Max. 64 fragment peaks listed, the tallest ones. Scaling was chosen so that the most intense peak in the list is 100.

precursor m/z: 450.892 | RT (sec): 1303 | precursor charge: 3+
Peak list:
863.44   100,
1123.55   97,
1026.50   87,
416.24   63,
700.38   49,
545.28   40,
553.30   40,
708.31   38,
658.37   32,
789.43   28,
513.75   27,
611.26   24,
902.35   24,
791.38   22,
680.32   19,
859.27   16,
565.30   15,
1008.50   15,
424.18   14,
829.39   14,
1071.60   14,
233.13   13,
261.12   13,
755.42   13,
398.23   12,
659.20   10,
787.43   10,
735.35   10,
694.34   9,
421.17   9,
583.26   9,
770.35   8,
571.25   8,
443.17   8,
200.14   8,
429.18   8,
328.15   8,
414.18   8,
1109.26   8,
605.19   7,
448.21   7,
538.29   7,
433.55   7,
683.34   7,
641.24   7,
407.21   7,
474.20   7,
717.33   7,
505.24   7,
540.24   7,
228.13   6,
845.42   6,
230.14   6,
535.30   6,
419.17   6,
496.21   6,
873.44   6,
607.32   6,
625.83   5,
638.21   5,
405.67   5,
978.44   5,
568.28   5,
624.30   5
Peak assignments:
y4	416.24
y5 +H	553.30
y6 +F	700.38
y7 +Y	863.44
y8 +Y	1026.50
y8 2+	513.75
y9 +P	1123.55
y4-H2O	398.23
y5-H2O	535.30
y6-NH3	683.34
y7-H2O	845.42
y8-H2O	1008.50
y8-NH3 2+	505.24
a2	200.14
internal PY-CO	233.13
internal PY	261.12
internal PYY	424.18
internal YYF	474.20
internal PYYF	571.25
internal PYYFH	708.31
Possible peptides:
1) NLPYYFHPATK - 0.99
Modified residues: none | Molecular formula: C66H91N15O16 | Theoretical neutral mass: 1349.6768 Da | Intensity explained: 56% | Bonds covered: 6 of 10 | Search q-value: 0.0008 | Protein: Peptidyl-prolyl cis-trans isomerase (PDIGIT_LOCUS10497, A0A9W4XQX0) | Residues: 20-30 | Taxon: Periconia digitata | Precursor neutral mass: 1349.654 Da | Order not shown by the fragments: N1-L2, P8-K11

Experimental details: The sample comes from Periconia digitata. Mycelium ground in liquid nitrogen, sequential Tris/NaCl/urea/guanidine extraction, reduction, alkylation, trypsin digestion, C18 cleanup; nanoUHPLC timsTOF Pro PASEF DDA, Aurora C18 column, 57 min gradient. Sample conditions: strain: Y3 (CNCM I-4278); material: mycelium. The peptides result from digestion with trypsin. Analysis was carried out on timsTOF Pro.